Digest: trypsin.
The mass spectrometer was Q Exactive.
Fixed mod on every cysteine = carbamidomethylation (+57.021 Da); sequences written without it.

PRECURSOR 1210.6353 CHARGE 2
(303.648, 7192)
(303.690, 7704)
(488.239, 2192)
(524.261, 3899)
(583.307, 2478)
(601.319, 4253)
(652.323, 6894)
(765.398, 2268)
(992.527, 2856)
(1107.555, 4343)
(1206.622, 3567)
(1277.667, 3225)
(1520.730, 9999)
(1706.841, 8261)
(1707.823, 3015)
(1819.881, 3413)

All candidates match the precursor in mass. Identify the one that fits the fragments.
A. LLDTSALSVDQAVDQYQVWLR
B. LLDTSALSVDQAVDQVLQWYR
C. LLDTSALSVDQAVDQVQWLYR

Choose B, LLDTSALSVDQAVDQVLQWYR. Series b and y, matched ions: 7 for A, 10 for B and 8 for C.

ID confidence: secure, 99%
Explained peaks:
- 524.261: y3
- 652.323: y4
- 765.398: y5
- 992.527: y7
- 1107.555: y8
- 1206.622: y9
- 1277.667: y10
- 1520.730: y12
- 1706.841: y14
- 601.319: b6
- 583.307: b6-H2O